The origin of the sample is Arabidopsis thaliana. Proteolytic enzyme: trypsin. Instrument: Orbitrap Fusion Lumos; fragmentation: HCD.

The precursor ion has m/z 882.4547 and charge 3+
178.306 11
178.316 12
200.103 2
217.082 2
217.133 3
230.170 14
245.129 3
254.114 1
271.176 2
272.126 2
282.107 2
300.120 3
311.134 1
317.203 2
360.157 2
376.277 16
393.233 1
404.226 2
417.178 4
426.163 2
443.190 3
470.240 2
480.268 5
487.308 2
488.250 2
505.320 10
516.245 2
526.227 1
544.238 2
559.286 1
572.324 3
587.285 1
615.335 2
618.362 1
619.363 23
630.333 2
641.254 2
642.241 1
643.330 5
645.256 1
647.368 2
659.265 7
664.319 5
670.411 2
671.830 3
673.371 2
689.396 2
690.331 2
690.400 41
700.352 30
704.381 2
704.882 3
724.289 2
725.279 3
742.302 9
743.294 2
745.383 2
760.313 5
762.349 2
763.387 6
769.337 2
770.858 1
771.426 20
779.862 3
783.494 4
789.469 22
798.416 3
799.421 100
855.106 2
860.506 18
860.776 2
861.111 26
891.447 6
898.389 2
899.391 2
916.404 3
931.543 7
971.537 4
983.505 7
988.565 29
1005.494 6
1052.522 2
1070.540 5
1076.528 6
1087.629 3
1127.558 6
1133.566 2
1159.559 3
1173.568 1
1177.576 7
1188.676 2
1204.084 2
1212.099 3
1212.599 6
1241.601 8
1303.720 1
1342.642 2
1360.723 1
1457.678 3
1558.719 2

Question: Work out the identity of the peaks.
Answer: 376.28 = y1 +K[TMT6plex], 505.32 = y2 +E, 619.36 = y3 +N, 690.40 = y4 +A, 789.47 = y5 +V, 860.51 = y6 +A, 931.54 = y7 +A, 988.57 = y8 +G, 1087.63 = y9 +V, 1188.68 = y10 +T, 1303.72 = y11 +D, 317.20 = b1 +[TMT6plex]-S, 480.27 = b2 +Y, 643.33 = b3 +Y, 700.35 = b4 +G, 799.42 = b5 +V, 983.51 = b7 +PS, 1070.54 = b8 +S, 1127.56 = b9 +G, 1241.60 = b10 +N, 1342.64 = b11 +T, 1457.68 = b12 +D, 1558.72 = b13 +T, 487.31 = y2-H2O, 673.37 = y4-NH3, 971.54 = y8-NH3, 1052.52 = b8-H2O, 615.34 = a3, 771.43 = a5, 200.10 = int GAA, 217.08 = int TD, 254.11 = int PSS-H2O, 272.13 = int PSS, 443.19 = int PSSGN, 544.24 = int PSSGNT, 230.17 = cleaved tag

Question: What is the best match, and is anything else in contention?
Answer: [TMT6plex]-SYYGVPSSGNTDTVGAAVANEK[TMT6plex]
Confidence in the match: firm, 99%

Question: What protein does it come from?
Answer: Ethylene-insensitive protein 2 (EIN2, Q9S814), residues 899 to 920; number of other genes with the same peptide: 3.

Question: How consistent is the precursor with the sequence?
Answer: Calculation gives m/z 882.4535, hence an error of +1.4 ppm.

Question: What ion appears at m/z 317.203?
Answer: m/z: 317.203 | Ion: b1 | Description: the first residue (S), charge 1+

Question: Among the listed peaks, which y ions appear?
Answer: y1, y2, y3, y4, y5, y6, y7, y8, y9, y10 and y11.